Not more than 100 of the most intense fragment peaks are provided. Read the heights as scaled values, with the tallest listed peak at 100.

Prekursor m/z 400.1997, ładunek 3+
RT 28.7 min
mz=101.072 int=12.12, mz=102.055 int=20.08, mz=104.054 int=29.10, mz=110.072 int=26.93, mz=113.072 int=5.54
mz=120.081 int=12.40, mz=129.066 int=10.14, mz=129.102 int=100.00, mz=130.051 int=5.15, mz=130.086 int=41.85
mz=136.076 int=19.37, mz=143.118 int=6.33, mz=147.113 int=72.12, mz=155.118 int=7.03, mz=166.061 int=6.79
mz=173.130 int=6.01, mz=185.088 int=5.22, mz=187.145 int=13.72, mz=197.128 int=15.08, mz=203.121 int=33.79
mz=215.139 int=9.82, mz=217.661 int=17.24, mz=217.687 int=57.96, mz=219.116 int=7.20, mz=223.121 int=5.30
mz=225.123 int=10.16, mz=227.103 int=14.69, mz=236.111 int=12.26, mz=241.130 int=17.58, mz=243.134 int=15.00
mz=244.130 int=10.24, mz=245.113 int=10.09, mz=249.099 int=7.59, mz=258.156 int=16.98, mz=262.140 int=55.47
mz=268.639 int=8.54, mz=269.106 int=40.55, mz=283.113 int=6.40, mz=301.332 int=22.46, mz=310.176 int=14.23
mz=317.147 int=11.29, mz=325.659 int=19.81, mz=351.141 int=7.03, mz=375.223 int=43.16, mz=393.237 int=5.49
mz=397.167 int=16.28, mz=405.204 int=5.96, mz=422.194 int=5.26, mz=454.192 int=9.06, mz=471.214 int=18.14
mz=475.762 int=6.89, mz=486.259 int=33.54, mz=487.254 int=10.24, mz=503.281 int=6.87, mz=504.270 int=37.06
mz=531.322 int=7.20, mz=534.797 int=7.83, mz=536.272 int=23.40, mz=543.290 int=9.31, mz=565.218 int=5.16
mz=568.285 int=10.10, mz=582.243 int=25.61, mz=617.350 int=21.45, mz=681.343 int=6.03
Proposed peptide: MHQGQLEIDK (prob. 99%)
Mods: none
Chemical formula: C50H83N15O17S
Precursor mass error: -3.3 ppm
Intensity explained: 55%
Backbone bonds with an ion: 7 of 9
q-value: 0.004
From protein: Phosphatidate cytidylyltransferase, mitochondrial (Tamm41, Q3TUH1)
Interpreted peaks: y1 147.113 | y2 262.140 | y3 375.223 | y4 504.270 | y5 617.350 | b2 269.106 | b3 397.167 | b5 582.243 | y1-H2O 129.102 | y1-NH3 130.086 | y2-H2O 244.130 | y2-NH3 245.113 | y4-H2O 486.259 | b5-NH3 565.218 | b5-NH3++ 283.113 | LE-CO internal 215.139 | LE-H2O internal 225.123 | LE internal 243.134 | immonium Q 101.072 | immonium E 102.055 | immonium M 104.054 | immonium H 110.072

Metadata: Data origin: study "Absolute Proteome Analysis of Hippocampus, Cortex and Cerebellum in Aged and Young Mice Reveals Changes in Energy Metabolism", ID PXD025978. The material is from Mus musculus. Conditions of this sample: strain: C57BL/10J; extract: SDS lysate, MED FASP LysC and trypsin digest. Digestion of the proteins employed trypsin. Run on Q Exactive HF, fragmented with HCD.